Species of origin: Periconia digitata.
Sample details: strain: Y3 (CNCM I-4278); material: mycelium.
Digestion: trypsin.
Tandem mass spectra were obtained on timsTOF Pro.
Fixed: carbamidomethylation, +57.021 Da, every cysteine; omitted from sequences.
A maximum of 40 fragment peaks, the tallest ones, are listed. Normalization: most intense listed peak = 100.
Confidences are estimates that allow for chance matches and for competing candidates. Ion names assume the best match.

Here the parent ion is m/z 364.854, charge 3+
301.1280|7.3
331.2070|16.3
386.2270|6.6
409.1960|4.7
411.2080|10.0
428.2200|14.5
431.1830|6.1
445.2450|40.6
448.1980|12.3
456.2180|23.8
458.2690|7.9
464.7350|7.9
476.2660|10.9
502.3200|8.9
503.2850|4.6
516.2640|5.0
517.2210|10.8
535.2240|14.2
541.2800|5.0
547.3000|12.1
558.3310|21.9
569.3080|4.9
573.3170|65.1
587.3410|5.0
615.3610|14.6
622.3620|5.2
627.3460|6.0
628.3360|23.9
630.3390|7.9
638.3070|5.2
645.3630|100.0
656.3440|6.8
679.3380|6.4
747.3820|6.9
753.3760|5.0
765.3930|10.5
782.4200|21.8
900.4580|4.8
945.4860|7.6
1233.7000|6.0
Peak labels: 331.21 is y3 | 445.25 is y4 | 558.33 is y5 | 645.36 is y6 | 782.42 is y7 | 945.49 is y8 | 448.20 is b3 | 535.22 is b4 | 428.22 is y4-NH3 | 627.35 is y6-H2O | 628.34 is y6-NH3 | 765.39 is y7-NH3 | 464.74 is y8-NH3^2 | 517.22 is b4-H2O | 301.13 is internal YH
First choice: FYHSLNGVR, probability 0.99
Mods: none; Molecular formula: C50H73N15O13; Theoretical neutral mass: 1091.5512 Da; From protein: Succinate dehydrogenase subunit C (PDIGIT_LOCUS2732, A0A9W4XIG3); Location: 132-140; Taxon: Periconia digitata; Precursor neutral mass: 1091.540 Da; Peptide ends: one end was not made by the enzyme